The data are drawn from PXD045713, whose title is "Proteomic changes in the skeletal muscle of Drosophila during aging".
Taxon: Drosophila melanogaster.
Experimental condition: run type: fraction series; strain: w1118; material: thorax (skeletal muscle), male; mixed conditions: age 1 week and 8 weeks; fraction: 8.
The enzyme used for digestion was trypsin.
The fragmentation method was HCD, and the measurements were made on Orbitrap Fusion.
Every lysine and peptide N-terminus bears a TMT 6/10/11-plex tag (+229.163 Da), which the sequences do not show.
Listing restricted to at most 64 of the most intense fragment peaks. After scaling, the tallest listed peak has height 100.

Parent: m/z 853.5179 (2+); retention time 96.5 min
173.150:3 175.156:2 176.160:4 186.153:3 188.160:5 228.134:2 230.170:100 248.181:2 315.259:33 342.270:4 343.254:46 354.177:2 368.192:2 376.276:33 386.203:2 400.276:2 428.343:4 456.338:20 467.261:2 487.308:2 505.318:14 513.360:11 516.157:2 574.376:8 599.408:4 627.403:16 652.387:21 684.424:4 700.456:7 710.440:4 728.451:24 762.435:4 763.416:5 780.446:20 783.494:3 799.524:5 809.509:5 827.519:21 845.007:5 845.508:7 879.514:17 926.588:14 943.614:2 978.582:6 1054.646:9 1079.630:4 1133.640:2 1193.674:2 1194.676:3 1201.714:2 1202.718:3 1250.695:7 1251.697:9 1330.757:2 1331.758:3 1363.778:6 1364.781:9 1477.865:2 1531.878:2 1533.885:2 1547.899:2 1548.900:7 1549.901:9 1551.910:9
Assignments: internal-VQ (228.13) | cleaved tag (230.17) | a1+ (315.26) | b1+ (343.25) | y1+ (376.28) | internal-LGNT (386.20) | a2+ (428.34) | b2+ (456.34) | y2-H2O+ (487.31) | y2+ (505.32) | b3+ (513.36) | a4+ (599.41) | b4+ (627.40) | y3+ (652.39) | a5+ (700.46) | b5-H2O+ (710.44) | b5+ (728.45) | y4-H2O+ (762.44) | y4-NH3+ (763.42) | y4+ (780.45) | a6+ (799.52) | b6-H2O+ (809.51) | b6+ (827.52) | parent-NH3++ (845.01) | parent-NH3++ 13C (845.51) | y5+ (879.51) | b7+ (926.59) | y6+ (978.58) | b8+ (1054.65) | y7+ (1079.63) | y8+ (1193.67) | y8+ 13C (1194.68) | b9+ (1201.71) | b9+ 13C (1202.72) | y9+ (1250.70) | y9+ 13C (1251.70) | b10+ (1330.76) | b10+ 13C (1331.76) | y10+ (1363.78) | y10+ 13C (1364.78)
Matches:
1. ILGNTVVQFEK, 0.99
Molecular formula: C73[13C]8H134N16[15N]2O21 | Precursor mass error: +1.9 ppm | Matched intensity: 86% | Backbone bonds with an ion: 10 of 10 | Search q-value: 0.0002 | Order taken from the database: none